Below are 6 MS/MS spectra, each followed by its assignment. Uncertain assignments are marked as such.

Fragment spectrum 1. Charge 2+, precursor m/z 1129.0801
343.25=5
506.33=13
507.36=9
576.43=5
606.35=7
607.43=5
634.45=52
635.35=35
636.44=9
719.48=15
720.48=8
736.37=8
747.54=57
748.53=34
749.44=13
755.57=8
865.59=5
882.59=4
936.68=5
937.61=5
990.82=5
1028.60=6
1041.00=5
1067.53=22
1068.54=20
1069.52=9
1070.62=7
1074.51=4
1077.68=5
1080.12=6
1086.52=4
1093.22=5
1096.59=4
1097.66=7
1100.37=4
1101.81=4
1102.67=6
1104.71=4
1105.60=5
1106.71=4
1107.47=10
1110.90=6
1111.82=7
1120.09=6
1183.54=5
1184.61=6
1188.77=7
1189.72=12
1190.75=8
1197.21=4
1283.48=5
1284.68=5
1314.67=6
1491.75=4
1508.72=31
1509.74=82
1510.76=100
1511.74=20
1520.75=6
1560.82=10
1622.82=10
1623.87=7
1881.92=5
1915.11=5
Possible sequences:
1. [TMT6plex]-LYQIPQTDMAEC[Carbamidomethyl]AEK[TMT6plex] via the M+2 peak - uncertain
2. [TMT6plex]-LYQIPQ[Deamidated]TDMAEC[Carbamidomethyl]AEK[TMT6plex] via the M+1 peak - uncertain
Either deamidation, or the instrument picked a heavier isotope.
Observed mass: 2256.146 Da (M+2 peak)
Ions assigned, taking the likeliest candidate:
343.25=5 <b_1+>
506.33=13 <b_2+>
507.36=9 <unassigned>
576.43=5 <y_3+>
606.35=7 <a_3+>
607.43=5 <unassigned>
634.45=52 <b_3+>
635.35=35 <unassigned>
636.44=9 <unassigned>
719.48=15 <a_4+>
720.48=8 <unassigned>
736.37=8 <y_4+>
747.54=57 <b_4+>
748.53=34 <b_4+ iso1>
749.44=13 <unassigned>
755.57=8 <unassigned>
865.59=5 <y_5+>
882.59=4 <unassigned>
936.68=5 <y_6+>
937.61=5 <unassigned>
990.82=5 <unassigned>
1028.60=6 <unassigned>
1041.00=5 <unassigned>
1067.53=22 <y_7+>
1068.54=20 <unassigned>
1069.52=9 <unassigned>
1070.62=7 <unassigned>
1074.51=4 <unassigned>
1077.68=5 <unassigned>
1080.12=6 <unassigned>
1086.52=4 <unassigned>
1093.22=5 <unassigned>
1096.59=4 <unassigned>
1097.66=7 <unassigned>
1100.37=4 <unassigned>
1101.81=4 <unassigned>
1102.67=6 <unassigned>
1104.71=4 <unassigned>
1105.60=5 <unassigned>
1106.71=4 <unassigned>
1107.47=10 <unassigned>
1110.90=6 <unassigned>
1111.82=7 <unassigned>
1120.09=6 <unassigned>
1183.54=5 <unassigned>
1184.61=6 <unassigned>
1188.77=7 <b_8+>
1189.72=12 <unassigned>
1190.75=8 <unassigned>
1197.21=4 <unassigned>
1283.48=5 <y_9+>
1284.68=5 <unassigned>
1314.67=6 <unassigned>
1491.75=4 <unassigned>
1508.72=31 <y_11+>
1509.74=82 <unassigned>
1510.76=100 <unassigned>
1511.74=20 <unassigned>
1520.75=6 <unassigned>
1560.82=10 <unassigned>
1622.82=10 <unassigned>
1623.87=7 <unassigned>
1881.92=5 <unassigned>
1915.11=5 <unassigned>

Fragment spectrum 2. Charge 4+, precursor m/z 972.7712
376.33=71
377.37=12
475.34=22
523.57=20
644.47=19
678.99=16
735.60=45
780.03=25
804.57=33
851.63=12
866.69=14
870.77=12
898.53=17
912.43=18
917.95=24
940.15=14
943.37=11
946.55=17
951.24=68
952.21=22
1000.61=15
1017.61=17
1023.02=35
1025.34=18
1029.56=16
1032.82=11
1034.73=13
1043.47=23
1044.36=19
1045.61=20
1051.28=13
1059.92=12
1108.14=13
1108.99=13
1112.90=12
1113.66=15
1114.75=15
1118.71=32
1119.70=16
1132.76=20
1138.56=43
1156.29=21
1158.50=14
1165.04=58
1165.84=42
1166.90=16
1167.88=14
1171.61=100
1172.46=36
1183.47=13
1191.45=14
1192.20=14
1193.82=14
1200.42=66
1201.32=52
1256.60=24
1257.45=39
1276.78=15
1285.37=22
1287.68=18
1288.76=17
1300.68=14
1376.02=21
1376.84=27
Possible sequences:
1. [TMT6plex]-NPIESQFLESLADNLNAEIALGTVTNVEEAVK[TMT6plex] via the M+1 peak - uncertain
2. [TMT6plex]-NPIESQFLESLADNLN[Deamidated]AEIALGTVTNVEEAVK[TMT6plex] - outside chance
3. [TMT6plex]-NPIESQFLESLADN[Deamidated]LNAEIALGTVTNVEEAVK[TMT6plex] - outside chance
4. [TMT6plex]-NPIESQFLESLADNLNAEIALGTVTN[Deamidated]VEEAVK[TMT6plex] - outside chance
Observed mass: 3887.056 Da (M+1 peak)
Ions assigned, taking the likeliest candidate:
376.33=71 <y_1+>
377.37=12 <y_1+ iso1>
475.34=22 <y_2+>
523.57=20 <unassigned>
644.47=19 <unassigned>
678.99=16 <unassigned>
735.60=45 <unassigned>
780.03=25 <unassigned>
804.57=33 <y_5+>
851.63=12 <unassigned>
866.69=14 <unassigned>
870.77=12 <unassigned>
898.53=17 <b_6+>
912.43=18 <unassigned>
917.95=24 <unassigned>
940.15=14 <unassigned>
943.37=11 <unassigned>
946.55=17 <unassigned>
951.24=68 <b_15++>
952.21=22 <unassigned>
1000.61=15 <y_7-NH3+>
1017.61=17 <y_7+>
1023.02=35 <unassigned>
1025.34=18 <unassigned>
1029.56=16 <unassigned>
1032.82=11 <unassigned>
1034.73=13 <b_17-H2O++>
1043.47=23 <unassigned>
1044.36=19 <unassigned>
1045.61=20 <b_7+>
1051.28=13 <unassigned>
1059.92=12 <unassigned>
1108.14=13 <unassigned>
1108.99=13 <unassigned>
1112.90=12 <unassigned>
1113.66=15 <unassigned>
1114.75=15 <unassigned>
1118.71=32 <y_8+>
1119.70=16 <y_8+ iso1>
1132.76=20 <unassigned>
1138.56=43 <unassigned>
1156.29=21 <unassigned>
1158.50=14 <unassigned>
1165.04=58 <b_19++ or y_20++>
1165.84=42 <unassigned>
1166.90=16 <unassigned>
1167.88=14 <unassigned>
1171.61=100 <unassigned>
1172.46=36 <unassigned>
1183.47=13 <unassigned>
1191.45=14 <unassigned>
1192.20=14 <unassigned>
1193.82=14 <unassigned>
1200.42=66 <b_20++>
1201.32=52 <unassigned>
1256.60=24 <unassigned>
1257.45=39 <y_22++>
1276.78=15 <unassigned>
1285.37=22 <b_22++>
1287.68=18 <b_9+>
1288.76=17 <b_9+ iso1>
1300.68=14 <y_23++>
1376.02=21 <unassigned>
1376.84=27 <unassigned>

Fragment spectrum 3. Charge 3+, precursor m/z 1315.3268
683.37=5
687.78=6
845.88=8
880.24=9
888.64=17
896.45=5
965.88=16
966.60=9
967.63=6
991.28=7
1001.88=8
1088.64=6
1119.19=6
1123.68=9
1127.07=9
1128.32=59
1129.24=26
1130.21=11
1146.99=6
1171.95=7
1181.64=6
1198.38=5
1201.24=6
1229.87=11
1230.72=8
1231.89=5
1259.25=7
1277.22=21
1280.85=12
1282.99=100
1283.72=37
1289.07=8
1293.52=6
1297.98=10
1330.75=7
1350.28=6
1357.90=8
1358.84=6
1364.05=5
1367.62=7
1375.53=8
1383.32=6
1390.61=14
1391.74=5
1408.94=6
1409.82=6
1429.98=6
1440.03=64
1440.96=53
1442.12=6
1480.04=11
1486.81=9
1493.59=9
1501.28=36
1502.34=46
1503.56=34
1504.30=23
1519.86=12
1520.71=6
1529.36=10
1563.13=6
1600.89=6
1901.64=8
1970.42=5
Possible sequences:
1. [TMT6plex]-DRLSDSTTGADSLLDISS[Phospho]EADQQDLLSLLQAK[TMT6plex] - outside chance
2. [TMT6plex]-DRLSDSTTGADSLLDIS[Phospho]SEADQQDLLSLLQAK[TMT6plex] - outside chance
3. [TMT6plex]-DRLSDSTTGADS[Phospho]LLDISSEADQQDLLSLLQAK[TMT6plex] - outside chance
4. [TMT6plex]-DRLS[Phospho]DSTTGADSLLDISSEADQQDLLSLLQAK[TMT6plex] - outside chance
The peaks do not settle the modification site.
Observed mass: 3942.959 Da
Ions assigned, taking the likeliest candidate:
683.37=5 <b_4-H2O+>
687.78=6 <unassigned>
845.88=8 <unassigned>
880.24=9 <unassigned>
888.64=17 <y_6+>
896.45=5 <unassigned>
965.88=16 <unassigned>
966.60=9 <unassigned>
967.63=6 <unassigned>
991.28=7 <unassigned>
1001.88=8 <unassigned>
1088.64=6 <unassigned>
1119.19=6 <unassigned>
1123.68=9 <b_20-H3PO4++>
1127.07=9 <unassigned>
1128.32=59 <b_19-H2O++>
1129.24=26 <unassigned>
1130.21=11 <unassigned>
1146.99=6 <unassigned>
1171.95=7 <unassigned>
1181.64=6 <unassigned>
1198.38=5 <unassigned>
1201.24=6 <unassigned>
1229.87=11 <y_9+>
1230.72=8 <y_9+ iso1>
1231.89=5 <unassigned>
1259.25=7 <unassigned>
1277.22=21 <unassigned>
1280.85=12 <unassigned>
1282.99=100 <precursor-H3PO4+++>
1283.72=37 <unassigned>
1289.07=8 <unassigned>
1293.52=6 <unassigned>
1297.98=10 <unassigned>
1330.75=7 <b_11-H2O+>
1350.28=6 <unassigned>
1357.90=8 <y_10+>
1358.84=6 <y_10+ iso1>
1364.05=5 <unassigned>
1367.62=7 <unassigned>
1375.53=8 <unassigned>
1383.32=6 <unassigned>
1390.61=14 <unassigned>
1391.74=5 <unassigned>
1408.94=6 <unassigned>
1409.82=6 <unassigned>
1429.98=6 <unassigned>
1440.03=64 <unassigned>
1440.96=53 <unassigned>
1442.12=6 <unassigned>
1480.04=11 <b_26-H3PO4++>
1486.81=9 <unassigned>
1493.59=9 <unassigned>
1501.28=36 <unassigned>
1502.34=46 <unassigned>
1503.56=34 <unassigned>
1504.30=23 <unassigned>
1519.86=12 <b_26-H2O++>
1520.71=6 <unassigned>
1529.36=10 <unassigned>
1563.13=6 <unassigned>
1600.89=6 <y_12+>
1901.64=8 <unassigned>
1970.42=5 <unassigned>

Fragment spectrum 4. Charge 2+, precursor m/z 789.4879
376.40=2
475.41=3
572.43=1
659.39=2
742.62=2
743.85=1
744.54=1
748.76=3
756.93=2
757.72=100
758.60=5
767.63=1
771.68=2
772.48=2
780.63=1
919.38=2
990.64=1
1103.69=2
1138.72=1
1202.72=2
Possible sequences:
1. [TMT6plex]-TIQSIM[Oxidation]AIVK[TMT6plex] - probable
Matched intensity: 7%
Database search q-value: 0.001
Observed mass: 1576.961 Da
Ions assigned:
376.40=2 <unassigned>
475.41=3 <y_2+>
572.43=1 <unassigned>
659.39=2 <unassigned>
742.62=2 <unassigned>
743.85=1 <unassigned>
744.54=1 <unassigned>
748.76=3 <unassigned>
756.93=2 <unassigned>
757.72=100 <unassigned>
758.60=5 <unassigned>
767.63=1 <unassigned>
771.68=2 <unassigned>
772.48=2 <b_5+>
780.63=1 <unassigned>
919.38=2 <unassigned>
990.64=1 <b_7+>
1103.69=2 <b_8+>
1138.72=1 <unassigned>
1202.72=2 <b_9+>

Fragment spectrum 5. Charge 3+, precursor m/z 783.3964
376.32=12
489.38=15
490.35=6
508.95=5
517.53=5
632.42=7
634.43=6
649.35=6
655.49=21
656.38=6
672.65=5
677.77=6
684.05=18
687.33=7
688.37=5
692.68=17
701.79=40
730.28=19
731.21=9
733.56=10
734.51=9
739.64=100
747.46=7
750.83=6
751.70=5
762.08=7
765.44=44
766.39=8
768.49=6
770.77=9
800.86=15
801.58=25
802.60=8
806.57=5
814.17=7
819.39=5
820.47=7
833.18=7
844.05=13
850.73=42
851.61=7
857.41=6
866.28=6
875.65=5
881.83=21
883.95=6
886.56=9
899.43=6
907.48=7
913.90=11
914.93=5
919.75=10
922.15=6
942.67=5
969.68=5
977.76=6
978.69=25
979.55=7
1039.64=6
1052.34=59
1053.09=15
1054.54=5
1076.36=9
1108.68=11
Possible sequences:
1. [TMT6plex]-IFSGPSSEQFGYAVQQFIN - probable
Matched intensity: 37%
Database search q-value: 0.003
Observed mass: 2347.167 Da
Ions assigned:
376.32=12 <y_3-NH3+>
489.38=15 <unassigned>
490.35=6 <unassigned>
508.95=5 <unassigned>
517.53=5 <unassigned>
632.42=7 <unassigned>
634.43=6 <b_4+>
649.35=6 <y_5+>
655.49=21 <b_10++>
656.38=6 <unassigned>
672.65=5 <unassigned>
677.77=6 <unassigned>
684.05=18 <b_11++>
687.33=7 <unassigned>
688.37=5 <unassigned>
692.68=17 <unassigned>
701.79=40 <unassigned>
730.28=19 <y_6-H2O+>
731.21=9 <y_6-H2O+ iso1>
733.56=10 <unassigned>
734.51=9 <unassigned>
739.64=100 <unassigned>
747.46=7 <unassigned>
750.83=6 <unassigned>
751.70=5 <unassigned>
762.08=7 <unassigned>
765.44=44 <b_12++>
766.39=8 <unassigned>
768.49=6 <unassigned>
770.77=9 <unassigned>
800.86=15 <b_13++>
801.58=25 <unassigned>
802.60=8 <unassigned>
806.57=5 <unassigned>
814.17=7 <unassigned>
819.39=5 <y_7+>
820.47=7 <unassigned>
833.18=7 <unassigned>
844.05=13 <unassigned>
850.73=42 <b_14++>
851.61=7 <unassigned>
857.41=6 <unassigned>
866.28=6 <unassigned>
875.65=5 <unassigned>
881.83=21 <unassigned>
883.95=6 <unassigned>
886.56=9 <unassigned>
899.43=6 <unassigned>
907.48=7 <unassigned>
913.90=11 <unassigned>
914.93=5 <unassigned>
919.75=10 <unassigned>
922.15=6 <unassigned>
942.67=5 <unassigned>
969.68=5 <unassigned>
977.76=6 <unassigned>
978.69=25 <b_16++>
979.55=7 <unassigned>
1039.64=6 <y_9+>
1052.34=59 <b_17++>
1053.09=15 <unassigned>
1054.54=5 <unassigned>
1076.36=9 <unassigned>
1108.68=11 <b_18++>

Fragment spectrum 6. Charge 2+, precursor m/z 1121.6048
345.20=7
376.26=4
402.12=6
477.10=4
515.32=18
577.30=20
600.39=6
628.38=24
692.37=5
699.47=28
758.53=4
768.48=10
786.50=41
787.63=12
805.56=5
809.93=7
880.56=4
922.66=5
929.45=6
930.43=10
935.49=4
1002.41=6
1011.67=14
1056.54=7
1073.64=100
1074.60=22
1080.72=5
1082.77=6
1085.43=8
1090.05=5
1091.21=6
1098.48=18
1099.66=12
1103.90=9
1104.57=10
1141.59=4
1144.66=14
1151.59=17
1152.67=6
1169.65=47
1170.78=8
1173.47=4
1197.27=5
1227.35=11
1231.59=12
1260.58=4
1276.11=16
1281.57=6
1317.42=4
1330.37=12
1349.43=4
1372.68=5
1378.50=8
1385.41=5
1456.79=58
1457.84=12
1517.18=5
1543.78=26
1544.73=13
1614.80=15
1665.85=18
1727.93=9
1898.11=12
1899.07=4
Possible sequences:
1. [TMT6plex]-N[Deamidated]GILASPQSAPGNLDNSK[TMT6plex] - secure
Matched intensity: 77%
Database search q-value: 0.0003
Observed mass: 2241.195 Da
Ions assigned:
345.20=7 <b_1+>
376.26=4 <y_1+>
402.12=6 <b_2+>
477.10=4 <unassigned>
515.32=18 <b_3+>
577.30=20 <y_3+>
600.39=6 <a_4+>
628.38=24 <b_4+>
692.37=5 <y_4+>
699.47=28 <b_5+>
758.53=4 <a_6+>
768.48=10 <b_6-H2O+>
786.50=41 <b_6+>
787.63=12 <b_6+ iso1>
805.56=5 <y_5+>
809.93=7 <unassigned>
880.56=4 <unassigned>
922.66=5 <unassigned>
929.45=6 <unassigned>
930.43=10 <unassigned>
935.49=4 <unassigned>
1002.41=6 <unassigned>
1011.67=14 <b_8+>
1056.54=7 <y_8-NH3+>
1073.64=100 <y_8+>
1074.60=22 <y_8+ iso1>
1080.72=5 <b_9-H2O+>
1082.77=6 <unassigned>
1085.43=8 <unassigned>
1090.05=5 <unassigned>
1091.21=6 <unassigned>
1098.48=18 <b_9+>
1099.66=12 <b_9+ iso1>
1103.90=9 <unassigned>
1104.57=10 <unassigned>
1141.59=4 <a_10+>
1144.66=14 <y_9+>
1151.59=17 <b_10-H2O+>
1152.67=6 <unassigned>
1169.65=47 <b_10+>
1170.78=8 <b_10+ iso1>
1173.47=4 <unassigned>
1197.27=5 <unassigned>
1227.35=11 <unassigned>
1231.59=12 <y_10+>
1260.58=4 <unassigned>
1276.11=16 <unassigned>
1281.57=6 <unassigned>
1317.42=4 <unassigned>
1330.37=12 <unassigned>
1349.43=4 <unassigned>
1372.68=5 <unassigned>
1378.50=8 <unassigned>
1385.41=5 <unassigned>
1456.79=58 <y_12+>
1457.84=12 <y_12+ iso1>
1517.18=5 <unassigned>
1543.78=26 <y_13+>
1544.73=13 <y_13+ iso1>
1614.80=15 <y_14+>
1665.85=18 <b_15+>
1727.93=9 <y_15+>
1898.11=12 <y_17+>
1899.07=4 <y_17+ iso1>

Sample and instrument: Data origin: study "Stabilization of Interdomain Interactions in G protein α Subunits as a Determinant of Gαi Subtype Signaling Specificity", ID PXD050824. The origin of the sample is Homo sapiens. For digestion, trypsin was used. Instrument = Orbitrap Fusion; fragmentation = CID. The fragment scans are low resolution (about ±0.5 m/z).